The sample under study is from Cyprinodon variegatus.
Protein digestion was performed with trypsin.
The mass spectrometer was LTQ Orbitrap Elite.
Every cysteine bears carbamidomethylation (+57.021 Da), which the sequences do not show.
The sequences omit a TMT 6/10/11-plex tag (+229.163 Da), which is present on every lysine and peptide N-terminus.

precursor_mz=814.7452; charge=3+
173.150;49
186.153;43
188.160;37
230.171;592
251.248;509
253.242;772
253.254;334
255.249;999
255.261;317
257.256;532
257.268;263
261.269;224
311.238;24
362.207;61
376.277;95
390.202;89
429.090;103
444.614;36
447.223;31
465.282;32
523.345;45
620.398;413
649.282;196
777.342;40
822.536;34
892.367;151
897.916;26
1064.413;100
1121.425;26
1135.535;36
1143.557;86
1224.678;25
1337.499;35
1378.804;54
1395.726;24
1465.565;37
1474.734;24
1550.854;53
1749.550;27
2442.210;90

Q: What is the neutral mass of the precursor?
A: From (m/z − 1.00728) × 3 we get 2441.214 Da.

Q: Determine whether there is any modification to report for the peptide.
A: No.

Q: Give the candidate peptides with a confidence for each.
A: CGSDQDGDGSEQKPFK
Conf.: high
Runners-up: nothing close

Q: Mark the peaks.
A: y1 = 376.277, y2 = 523.345, y3 = 620.398, y8 = 1378.804, y10 = 1550.854, b1 = 390.202, b2 = 447.223, b4 = 649.282, b5 = 777.342, b6 = 892.367, b8 = 1064.413, b9 = 1121.425, b11 = 1337.499, b12 = 1465.565, a1 = 362.207, precursor = 2442.210, tag ion = 230.171

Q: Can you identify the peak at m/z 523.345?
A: m/z 523.345 is due to y2, that is, the last 2 residues (FK), charge 1+.

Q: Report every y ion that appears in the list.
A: y1, y2, y3, y8 and y10.

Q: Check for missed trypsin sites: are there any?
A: No site was missed.

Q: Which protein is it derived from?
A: Asparagine--tRNA ligase, cytoplasmic (A0A3Q2CLR7), residues 23 to 38; number of other genes with the same peptide: 1.